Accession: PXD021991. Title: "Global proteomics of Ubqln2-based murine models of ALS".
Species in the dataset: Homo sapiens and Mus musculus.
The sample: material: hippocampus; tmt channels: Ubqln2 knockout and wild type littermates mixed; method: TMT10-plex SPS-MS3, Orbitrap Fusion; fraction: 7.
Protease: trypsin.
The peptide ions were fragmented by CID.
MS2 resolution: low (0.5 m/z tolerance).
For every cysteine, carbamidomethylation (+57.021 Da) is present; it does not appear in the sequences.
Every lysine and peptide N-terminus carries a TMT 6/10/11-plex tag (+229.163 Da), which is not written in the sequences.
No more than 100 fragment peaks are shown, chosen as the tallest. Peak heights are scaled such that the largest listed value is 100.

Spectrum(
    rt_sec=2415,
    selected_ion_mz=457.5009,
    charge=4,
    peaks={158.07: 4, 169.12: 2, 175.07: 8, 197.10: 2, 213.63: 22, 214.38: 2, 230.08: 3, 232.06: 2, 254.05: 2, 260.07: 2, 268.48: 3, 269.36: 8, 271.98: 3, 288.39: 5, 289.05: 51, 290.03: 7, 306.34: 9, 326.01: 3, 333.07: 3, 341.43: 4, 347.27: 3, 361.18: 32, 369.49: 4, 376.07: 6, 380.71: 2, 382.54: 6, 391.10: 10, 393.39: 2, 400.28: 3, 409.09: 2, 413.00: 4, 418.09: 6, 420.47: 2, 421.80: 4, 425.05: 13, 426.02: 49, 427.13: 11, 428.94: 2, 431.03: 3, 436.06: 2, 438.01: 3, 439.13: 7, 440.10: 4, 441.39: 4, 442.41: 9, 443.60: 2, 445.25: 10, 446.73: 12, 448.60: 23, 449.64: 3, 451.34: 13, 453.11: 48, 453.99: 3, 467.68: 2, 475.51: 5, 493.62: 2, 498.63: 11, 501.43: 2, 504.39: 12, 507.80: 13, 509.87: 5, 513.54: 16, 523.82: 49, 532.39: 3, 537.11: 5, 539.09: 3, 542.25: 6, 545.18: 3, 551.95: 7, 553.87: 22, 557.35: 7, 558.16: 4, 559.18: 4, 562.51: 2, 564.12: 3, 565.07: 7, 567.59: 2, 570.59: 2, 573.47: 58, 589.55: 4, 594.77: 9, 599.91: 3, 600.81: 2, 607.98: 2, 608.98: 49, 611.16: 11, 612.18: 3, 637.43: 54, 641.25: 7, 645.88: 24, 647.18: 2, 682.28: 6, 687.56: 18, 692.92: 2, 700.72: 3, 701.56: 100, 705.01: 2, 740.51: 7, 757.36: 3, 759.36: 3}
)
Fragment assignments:
  175.07 y_1 +R
  232.06 y_2 +G
  289.05 y_3 +G
  426.02 y_4 +H
  213.63 y_4(2+)
  611.16 y_6 +GQ
  306.34 y_6(2+)
  682.28 y_7 +A
  391.10 y_8(2+) +V
  553.87 y_11(2+) +PVE
  418.09 b_2 +TS
  361.18 b_4(2+) +FR
  523.82 b_7(2+) +PVE
  573.47 b_8(2+) +V
  608.98 b_9(2+) +A
  637.43 b_10(2+) +G
  701.56 b_11(2+) +Q
  513.54 b_12(3+) +H
  446.73 y_9-H2O(2+)
  453.11 precursor-H2O(4+)
  427.13 y_4 isotope
  612.18 y_6 isotope
Peptide call: TSFRPVEVAGQHGGR, secure
Chemical formula: C76[13C]4H128N25[15N]O23; Monoisotopic mass: 1825.9750 Da; Intensity explained: 61%; Cleavages seen: 10 of 14; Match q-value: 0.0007; From protein: Protein CASC3 (Casc3, Q8K3W3); Location: 321-335; Neutral mass: 1825.974 Da; Residues the ladder does not order: T1-S2, F3-R4, P5-E7